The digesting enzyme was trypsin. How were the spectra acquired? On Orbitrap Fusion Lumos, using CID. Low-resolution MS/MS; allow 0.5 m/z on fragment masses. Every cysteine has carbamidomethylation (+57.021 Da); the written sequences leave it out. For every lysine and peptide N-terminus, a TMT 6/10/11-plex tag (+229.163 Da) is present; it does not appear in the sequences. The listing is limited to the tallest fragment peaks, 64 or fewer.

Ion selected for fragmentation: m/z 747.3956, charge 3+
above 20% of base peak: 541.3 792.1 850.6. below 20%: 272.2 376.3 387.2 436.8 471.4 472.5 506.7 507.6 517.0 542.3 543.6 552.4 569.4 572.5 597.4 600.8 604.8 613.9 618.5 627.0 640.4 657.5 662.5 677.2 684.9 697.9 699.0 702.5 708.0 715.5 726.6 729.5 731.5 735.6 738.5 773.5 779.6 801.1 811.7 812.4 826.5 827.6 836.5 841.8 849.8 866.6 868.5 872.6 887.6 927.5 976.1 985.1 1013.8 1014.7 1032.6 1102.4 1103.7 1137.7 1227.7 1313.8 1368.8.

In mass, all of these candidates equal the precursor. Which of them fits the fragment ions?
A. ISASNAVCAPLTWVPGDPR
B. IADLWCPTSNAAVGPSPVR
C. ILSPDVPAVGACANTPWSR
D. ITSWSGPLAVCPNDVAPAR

Final answer: A, ISASNAVCAPLTWVPGDPR. The matched b and y ions number 17 for A, 1 for B, 4 for C and 0 for D.

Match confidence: very strong, 99%
Fragment ions: 272.2 y2 +PR, 541.3 y5 +PGD, 640.4 y6 +V, 826.5 y7 +W, 927.5 y8 +T, 1137.7 y10 +PL, 569.4 y10(2+), 604.8 y11(2+) +A, 1368.8 y12 +C, 684.9 y12(2+), 702.5 b5, 773.5 b6 +A, 872.6 b7 +V, 1032.6 b8 +C, 1103.7 b9 +A, 552.4 b9(2+), 1313.8 b11 +PL, 657.5 b11(2+), 708.0 b12(2+) +T, 801.1 b13(2+) +W, 850.6 b14(2+) +V, 985.1 b17(2+) +PGD, 792.1 b13-18(2+), 976.1 b17-18(2+), 542.3 y5 iso1, 827.6 y7 iso1